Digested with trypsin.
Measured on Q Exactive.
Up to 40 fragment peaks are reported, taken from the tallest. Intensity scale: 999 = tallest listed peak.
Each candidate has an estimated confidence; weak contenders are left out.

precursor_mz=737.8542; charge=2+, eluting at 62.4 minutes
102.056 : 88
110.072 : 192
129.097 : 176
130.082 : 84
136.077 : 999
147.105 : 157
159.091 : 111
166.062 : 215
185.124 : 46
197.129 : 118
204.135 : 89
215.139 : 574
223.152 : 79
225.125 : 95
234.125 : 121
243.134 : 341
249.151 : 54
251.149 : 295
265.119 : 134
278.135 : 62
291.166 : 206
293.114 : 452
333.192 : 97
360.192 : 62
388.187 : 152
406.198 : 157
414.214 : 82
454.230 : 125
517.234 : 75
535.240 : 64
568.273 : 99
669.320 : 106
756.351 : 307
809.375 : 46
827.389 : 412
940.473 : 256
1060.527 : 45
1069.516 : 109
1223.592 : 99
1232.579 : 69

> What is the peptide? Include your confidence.
1) ELYELASTNYSGK [0.99]

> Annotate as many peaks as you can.
136.077	imm. Y
215.139	a2+
293.114	internal YE
827.389	y8+
243.134	b2+
756.351	y7+
940.473	y9+
291.166	y3+
406.198	b3+
388.187	b3-H2O+
265.119	internal YE-CO
454.230	y4+
1069.516	y10+
669.320	y6+
568.273	y5+
225.125	b2-H2O+
204.135	y2+
102.056	a1+
517.234	b4-H2O+
1232.579	y11+
535.240	b4+
809.375	y8-H2O+

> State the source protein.
GST C-terminal domain-containing protein (KY290_023703, A0ABQ7VAY4), residues 894 to 906; it is shared, with other genes numbering 1.

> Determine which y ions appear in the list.
y2, y3, y4, y5, y6, y7, y8, y9, y10 and y11.

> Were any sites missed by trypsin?
No missed sites.

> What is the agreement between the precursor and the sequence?
The calculated m/z comes out at 737.8566, for an error of -3.3 ppm.